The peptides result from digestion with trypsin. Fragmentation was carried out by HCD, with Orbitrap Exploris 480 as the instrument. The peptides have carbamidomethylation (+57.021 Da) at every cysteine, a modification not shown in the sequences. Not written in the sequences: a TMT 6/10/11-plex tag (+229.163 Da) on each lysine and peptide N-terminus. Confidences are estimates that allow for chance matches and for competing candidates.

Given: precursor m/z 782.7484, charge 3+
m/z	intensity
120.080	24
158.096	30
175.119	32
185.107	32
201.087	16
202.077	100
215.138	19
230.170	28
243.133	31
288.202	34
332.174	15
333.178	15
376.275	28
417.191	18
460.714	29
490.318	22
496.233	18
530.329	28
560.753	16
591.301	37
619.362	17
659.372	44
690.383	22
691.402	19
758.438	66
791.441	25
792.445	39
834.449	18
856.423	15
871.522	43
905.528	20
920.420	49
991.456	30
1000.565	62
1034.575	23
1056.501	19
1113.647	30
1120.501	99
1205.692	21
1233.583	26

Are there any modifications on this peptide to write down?
Yes. To be listed: oxidation on M3.

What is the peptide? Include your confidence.
VDM(ox)VDDAELLELVELELR (prob. 0.99)

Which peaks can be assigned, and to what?
1120.501 b8
758.438 y6
1000.565 y8
920.420 b6
659.372 y5
871.522 y7
591.301 b3
288.202 y2
175.119 y1
243.133 int. EL
1113.647 y9
991.456 b7
530.329 y4
230.170 cleaved tag
1233.583 b9
1056.501 b8-CH4SO
215.138 int. EL-CO
201.087 int. AE
856.423 b6-CH4SO

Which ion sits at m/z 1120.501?
Identity of m/z 1120.501: b8 - the first 8 residues (VDMVDDAE), charge 1+.